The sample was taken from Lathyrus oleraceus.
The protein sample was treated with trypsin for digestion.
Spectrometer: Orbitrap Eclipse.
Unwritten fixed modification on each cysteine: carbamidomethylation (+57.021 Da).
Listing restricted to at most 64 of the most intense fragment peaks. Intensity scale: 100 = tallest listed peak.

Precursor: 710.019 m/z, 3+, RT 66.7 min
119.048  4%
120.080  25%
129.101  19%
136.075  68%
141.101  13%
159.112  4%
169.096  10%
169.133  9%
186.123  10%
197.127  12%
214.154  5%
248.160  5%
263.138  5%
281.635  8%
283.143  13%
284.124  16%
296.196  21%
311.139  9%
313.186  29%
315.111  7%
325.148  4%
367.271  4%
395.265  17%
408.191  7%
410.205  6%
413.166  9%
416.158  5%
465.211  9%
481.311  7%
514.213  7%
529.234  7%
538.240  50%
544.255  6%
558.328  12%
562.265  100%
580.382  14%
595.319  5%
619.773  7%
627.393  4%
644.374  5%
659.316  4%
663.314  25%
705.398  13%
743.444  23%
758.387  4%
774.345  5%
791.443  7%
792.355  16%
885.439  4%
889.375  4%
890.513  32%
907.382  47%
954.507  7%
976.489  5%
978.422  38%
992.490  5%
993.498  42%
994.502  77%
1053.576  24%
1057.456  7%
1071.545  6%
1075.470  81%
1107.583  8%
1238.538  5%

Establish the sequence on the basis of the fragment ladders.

A precursor at m/z 710.019 with charge 3+ means a neutral mass of 2127.035 Da.

We read the y series from the C-terminus, starting from water plus a proton (19.018):
y2 248.160: +229.142 = a gap (could be K + T, in either order)
y3 408.191: +160.031 = C(+57.02)
y4 465.211: +57.020 = G
y5 562.265: +97.054 = P
y6 663.314: +101.049 = T
y7 792.355: +129.041 = E
y8 907.382: +115.027 = D
y9 978.422: +71.040 = A
y10 1075.470: +97.048 = P
y11 1238.538: +163.068 = Y
The gap from the last y ion to the whole peptide (MH+) is 889.50, which corresponds to a gap (residues unknown)

With a proton (1.007) as the starting point, the b ladder from the N-terminus reads:
b2 186.123: +185.116 = a gap (could be G + K, in either order)
b? 481.311: +295.188 = a gap (residues unknown)
b? 580.382: +99.071 = V
b? 743.444: +163.062 = Y
b? 890.513: +147.069 = F
b? 1053.576: +163.063 = Y

These steps get as far as <gap 185.116><gap 295.188>VYFYPADETPGC<gap 229.142>, leaving the gaps open.

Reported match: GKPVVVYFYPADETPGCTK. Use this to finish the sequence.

185.116 Da is GK, whose residues add up to 185.116.
295.188 Da is PVV, whose residues add up to 295.190.
229.142 Da is TK, whose residues add up to 229.143.
Whole peptide: calculated 2127.035 Da, measured 2127.035.

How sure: 0.99
Explained peaks: y5 562.265 | y10 1075.470 | Y immonium 136.075 | y10++ 538.240 | y8 907.382 | y9 978.422 | b8 890.513 | F immonium 120.080 | y6 663.314 | b9 1053.576 | b7 743.444 | int(PVV) 296.196 | y1-H2O 129.101 | int(PVVV) 395.265 | int(PAD) 284.124 | y7 792.355 | b6 580.382 | int(PVVVYF) 705.398 | int(YF-CO) 283.143 | int(PV) 197.127 | int(PVVVY) 558.328 | b2 186.123 | b2-NH3 169.096 | y4 465.211 | int(PADE) 413.166 | int(PV-CO) 169.133 | int(YF) 311.139 | y5++ 281.635 | y3 408.191 | b5 481.311 | int(PGC) 315.111 | y10-H2O++ 529.234 | int(PADET) 514.213 | y10-H2O 1057.456 | y11++ 619.773 | y5-H2O 544.255 | int(VYF) 410.205 | y7-H2O 774.345 | y11 1238.538 | int(TPGC) 416.158 | y2 248.160 | int(VY) 263.138 | y8-H2O 889.375